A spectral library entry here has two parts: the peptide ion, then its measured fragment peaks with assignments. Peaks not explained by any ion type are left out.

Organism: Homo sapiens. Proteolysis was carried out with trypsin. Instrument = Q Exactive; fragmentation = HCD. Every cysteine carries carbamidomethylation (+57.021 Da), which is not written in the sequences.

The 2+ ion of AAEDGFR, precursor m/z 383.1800
102.055 : 175 immonium E
115.087 : 849 a2
120.081 : 119 immonium F
143.081 : 474 b2
158.092 : 98 y1-NH3
173.092 : 129 AE-CO internal
175.119 : 333 y1
177.103 : 34 GF-CO internal
201.087 : 135 AE internal
205.097 : 30 GF internal
305.161 : 33 y2-NH3
322.187 : 44 y2
362.182 : 44 y3-NH3
379.208 : 864 y3
476.226 : 28 y4-H2O
477.209 : 27 y4-NH3
494.235 : 656 y4
605.266 : 258 y5-H2O
623.277 : 999 y5
694.314 : 367 y6
Chance of being right: 0.99